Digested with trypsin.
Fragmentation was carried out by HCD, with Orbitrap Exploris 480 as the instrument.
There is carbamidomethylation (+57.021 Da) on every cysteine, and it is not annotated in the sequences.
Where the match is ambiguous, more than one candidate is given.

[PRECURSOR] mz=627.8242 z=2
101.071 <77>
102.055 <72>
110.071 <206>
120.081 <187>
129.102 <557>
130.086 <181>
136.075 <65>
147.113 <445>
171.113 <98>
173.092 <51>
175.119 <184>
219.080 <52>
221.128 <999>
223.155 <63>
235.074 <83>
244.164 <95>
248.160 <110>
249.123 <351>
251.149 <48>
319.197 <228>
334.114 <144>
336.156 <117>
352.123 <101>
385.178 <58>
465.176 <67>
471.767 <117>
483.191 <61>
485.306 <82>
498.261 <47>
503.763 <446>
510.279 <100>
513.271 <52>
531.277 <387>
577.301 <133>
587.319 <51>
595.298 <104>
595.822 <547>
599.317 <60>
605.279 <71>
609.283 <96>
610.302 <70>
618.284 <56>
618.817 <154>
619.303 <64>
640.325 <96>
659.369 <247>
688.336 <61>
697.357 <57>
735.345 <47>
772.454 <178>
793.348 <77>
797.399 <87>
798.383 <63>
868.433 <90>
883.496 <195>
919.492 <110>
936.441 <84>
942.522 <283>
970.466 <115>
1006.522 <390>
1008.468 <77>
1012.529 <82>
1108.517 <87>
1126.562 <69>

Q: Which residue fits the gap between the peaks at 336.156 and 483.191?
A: The match is methionine (M) with oxidation: gap 147.035, residue mass 147.035.

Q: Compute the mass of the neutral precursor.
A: Computed: 1253.634 Da. Method: (m/z − 1.00728) × 2.

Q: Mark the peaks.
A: Imm-F = 120.081, y1-H2O+ = 129.102, y1-NH3+ = 130.086, y1+ = 147.113, AT internal = 173.092, a2+ = 221.128, SM(ox) internal = 235.074, y2+ = 248.160, b2+ = 249.123, y3+ = 319.197, b3+ = 336.156, b4-H2O+ = 465.176, y9-CH4SO++ = 471.767, b4+ = 483.191, y9++ = 503.763, y5-H2O+ = 513.271, y5+ = 531.277, y10++ = 577.301, parent-CH4SO++ = 595.822, parent-H2O++ = 618.817, parent-NH3++ = 619.303, y6+ = 659.369, y7+ = 772.454, y8+ = 919.492, b8+ = 936.441, y9-CH4SO+ = 942.522, y9+ = 1006.522

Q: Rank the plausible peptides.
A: TFSM(ox)IKPDATK
Est. probability: 99%

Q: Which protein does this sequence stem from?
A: Nucleoside diphosphate kinase (ndk, Q1MIY5, Rhizobium johnstonii), residues 6 to 16 (shared; other genes: 1).

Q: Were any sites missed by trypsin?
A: None.

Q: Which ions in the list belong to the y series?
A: y1, y2, y3, y5, y6, y7, y8, y9 and y10.

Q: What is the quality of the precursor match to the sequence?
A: Since the calculated m/z is 627.8236, the error works out to +1.0 ppm.